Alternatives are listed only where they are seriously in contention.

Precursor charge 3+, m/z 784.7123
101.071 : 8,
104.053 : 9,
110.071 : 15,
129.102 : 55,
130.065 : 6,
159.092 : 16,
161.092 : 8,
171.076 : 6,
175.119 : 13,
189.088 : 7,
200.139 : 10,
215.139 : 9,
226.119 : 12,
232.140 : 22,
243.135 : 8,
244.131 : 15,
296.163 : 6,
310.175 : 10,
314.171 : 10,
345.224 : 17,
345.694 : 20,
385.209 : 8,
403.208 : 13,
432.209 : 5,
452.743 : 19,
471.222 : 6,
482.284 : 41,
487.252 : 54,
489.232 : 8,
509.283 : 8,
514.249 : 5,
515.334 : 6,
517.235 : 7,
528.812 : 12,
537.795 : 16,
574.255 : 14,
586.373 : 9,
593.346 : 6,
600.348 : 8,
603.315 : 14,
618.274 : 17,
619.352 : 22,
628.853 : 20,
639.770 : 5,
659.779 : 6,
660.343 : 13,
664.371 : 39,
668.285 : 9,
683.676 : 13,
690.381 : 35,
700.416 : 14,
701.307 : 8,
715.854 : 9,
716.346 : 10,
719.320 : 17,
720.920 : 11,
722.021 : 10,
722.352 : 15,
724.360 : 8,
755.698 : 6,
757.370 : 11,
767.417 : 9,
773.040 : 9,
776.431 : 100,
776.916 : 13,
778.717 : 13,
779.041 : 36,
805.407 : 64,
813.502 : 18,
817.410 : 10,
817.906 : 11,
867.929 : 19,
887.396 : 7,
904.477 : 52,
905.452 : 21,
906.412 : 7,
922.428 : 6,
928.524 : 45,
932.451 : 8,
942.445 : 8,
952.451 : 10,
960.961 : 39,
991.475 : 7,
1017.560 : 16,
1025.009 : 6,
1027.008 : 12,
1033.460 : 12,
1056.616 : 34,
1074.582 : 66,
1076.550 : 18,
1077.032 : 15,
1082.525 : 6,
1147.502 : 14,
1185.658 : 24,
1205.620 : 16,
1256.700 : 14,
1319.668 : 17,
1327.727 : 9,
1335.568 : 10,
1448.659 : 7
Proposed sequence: STDKGETWQNMGLVDAHHIGR (99%)
Modifications: none
Chemical formula: C99H154N32O33S
Monoisotopic mass: 2351.1077 Da
Precursor mass error: +3.1 ppm
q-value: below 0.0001
From protein: Glycosyl hydrolase BNR repeat-containing protein (Celly_1400, F0RHW3)
Organism: Cellulophaga lytica
Marked peaks: y1 (175.12), y2 (232.14), y3 (345.22), y4 (482.28), y5++ (310.18), y6 (690.38), y6++ (345.69), y7 (805.41), y7++ (403.21), y8 (904.48), y8++ (452.74), y9 (1017.56), y9++ (509.28), y10 (1074.58), y10++ (537.80), y11 (1205.62), y11++ (603.32), y12 (1319.67), y12++ (660.34), y13++ (724.36), y14++ (817.41), y15++ (867.93), y16++ (932.45), y17++ (960.96), y18++ (1025.01), y18+++ (683.68), y19++ (1082.53), y19+++ (722.02), y20+++ (755.70), b2 (189.09), b4 (432.21), b5 (489.23), b6 (618.27), b7 (719.32), b9 (1033.46), b9++ (517.24), b10 (1147.50), b10++ (574.26), b11++ (639.77), b12 (1335.57), b12++ (668.29), b13 (1448.66), y13-NH3++ (715.85), y17-NH3++ (952.45), b2-H2O (171.08), b5-H2O (471.22), b7-H2O (701.31), b8-H2O (887.40), b12-NH3++ (659.78), a2 (161.09), precursor-NH3+++ (779.04), internal DK (244.13), internal GLVD (385.21), Q immonium (101.07), M immonium (104.05), H immonium (110.07), W immonium (159.09), y19+++ 13C (722.35), y14++ 13C (817.91)

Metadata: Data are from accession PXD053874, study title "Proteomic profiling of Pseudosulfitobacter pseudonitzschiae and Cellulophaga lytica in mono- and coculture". Species listed for the study: Cellulophaga lytica and Pseudosulfitobacter pseudonitzschiae. The study examines how coculture on agar affects the proteomes of the marine bacteria Pseudosulfitobacter pseudonitzschiae SW and Cellulophaga lytica PlyA2, which interact through microbial hitchhiking. Monocultures of each strain and cocultures were grown on rich marine agar, with four biological replicate plates per condition, and analysed by label-free shotgun proteomics. Sample conditions: material: cells from agar colonies; medium: RMAR agar (1.2% agar). Protein cleavage by trypsin. Fragmentation was carried out by HCD, with Orbitrap Exploris 480 as the instrument.